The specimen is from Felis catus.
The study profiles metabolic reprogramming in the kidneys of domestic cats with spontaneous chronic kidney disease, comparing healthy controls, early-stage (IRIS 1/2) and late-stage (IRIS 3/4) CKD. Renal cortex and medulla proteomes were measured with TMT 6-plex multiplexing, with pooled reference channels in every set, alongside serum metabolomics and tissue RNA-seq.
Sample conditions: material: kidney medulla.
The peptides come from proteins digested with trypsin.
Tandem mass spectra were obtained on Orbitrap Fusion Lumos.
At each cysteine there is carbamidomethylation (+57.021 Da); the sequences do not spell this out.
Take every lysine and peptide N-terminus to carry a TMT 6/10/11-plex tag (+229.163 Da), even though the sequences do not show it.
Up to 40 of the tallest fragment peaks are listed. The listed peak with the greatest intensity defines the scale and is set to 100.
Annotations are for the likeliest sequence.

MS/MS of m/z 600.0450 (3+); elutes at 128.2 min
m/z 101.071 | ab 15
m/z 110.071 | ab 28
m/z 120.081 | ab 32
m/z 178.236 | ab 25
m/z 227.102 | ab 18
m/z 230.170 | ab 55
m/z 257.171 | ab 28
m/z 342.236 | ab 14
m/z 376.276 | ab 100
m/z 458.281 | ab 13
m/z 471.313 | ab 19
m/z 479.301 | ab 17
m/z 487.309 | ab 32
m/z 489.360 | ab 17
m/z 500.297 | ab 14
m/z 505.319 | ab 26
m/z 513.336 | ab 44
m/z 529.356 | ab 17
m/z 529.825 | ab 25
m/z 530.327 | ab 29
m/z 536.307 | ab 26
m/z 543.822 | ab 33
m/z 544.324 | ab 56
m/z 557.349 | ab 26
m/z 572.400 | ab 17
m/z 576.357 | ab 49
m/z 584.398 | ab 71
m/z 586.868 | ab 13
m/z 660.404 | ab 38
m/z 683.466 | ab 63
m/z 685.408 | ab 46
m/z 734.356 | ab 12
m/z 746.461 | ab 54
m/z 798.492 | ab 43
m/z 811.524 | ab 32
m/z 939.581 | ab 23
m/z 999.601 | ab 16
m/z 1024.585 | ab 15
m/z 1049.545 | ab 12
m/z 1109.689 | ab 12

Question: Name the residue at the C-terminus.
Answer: Lysine [K].

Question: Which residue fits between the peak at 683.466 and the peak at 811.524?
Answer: The gap amounts to 128.058; the matching residue is glutamine (Q) at residue mass 128.059.

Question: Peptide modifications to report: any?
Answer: None to report.

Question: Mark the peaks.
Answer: y(1) +K 376.28, y(2) +E 505.32, y(3) +A 576.36, y(5) +GL 746.46, b(2) +QL 471.31, b(3) +L 584.40, b(4) +V 683.47, b(5) +Q 811.52, b(6) +Q 939.58, b(8) +LG 1109.69, y(2)-H2O 487.31, Q immonium 101.07, tag ion 230.17

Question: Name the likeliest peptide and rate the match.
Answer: QLLVQQLGLAEK
Estimated confidence: 0.99